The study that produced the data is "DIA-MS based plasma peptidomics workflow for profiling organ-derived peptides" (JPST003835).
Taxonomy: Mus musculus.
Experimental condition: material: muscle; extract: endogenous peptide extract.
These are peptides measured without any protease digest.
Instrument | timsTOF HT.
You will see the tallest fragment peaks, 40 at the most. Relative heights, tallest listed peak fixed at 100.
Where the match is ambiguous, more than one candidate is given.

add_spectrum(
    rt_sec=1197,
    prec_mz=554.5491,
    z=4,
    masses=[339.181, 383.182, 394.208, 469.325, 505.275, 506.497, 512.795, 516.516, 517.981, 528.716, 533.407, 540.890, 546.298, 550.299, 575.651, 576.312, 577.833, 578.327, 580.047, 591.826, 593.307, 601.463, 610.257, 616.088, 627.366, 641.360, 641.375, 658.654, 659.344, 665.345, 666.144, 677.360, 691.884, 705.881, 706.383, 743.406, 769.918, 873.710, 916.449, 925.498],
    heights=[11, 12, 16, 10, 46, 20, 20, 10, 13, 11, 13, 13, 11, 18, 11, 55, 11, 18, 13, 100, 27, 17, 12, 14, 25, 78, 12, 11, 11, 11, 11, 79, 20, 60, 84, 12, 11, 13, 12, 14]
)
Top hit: MARVREPAISAVEQTAQRTT [90%]
PTMs: none
Share of listed intensity explained: 62%
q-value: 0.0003
Protein's organism: Mus musculus
Observed mass: 2214.167 Da
Order taken from the database: M1-E6, P7-I9, S10-A11, Q17-T20
Labelled peaks: 505.275 -> y4; 576.312 -> y5 +A; 677.360 -> y6 +T; 339.181 -> y6²⁺; 743.406 -> b6; 512.795 -> b9²⁺ +PAI; 591.826 -> b11²⁺ +SA; 641.360 -> b12²⁺ +V; 705.881 -> b13²⁺ +E; 769.918 -> b14²⁺ +Q; 659.344 -> y6-H2O; 394.208 -> y7-H2O²⁺; 916.449 -> y8-H2O; 706.383 -> b13²⁺ 13C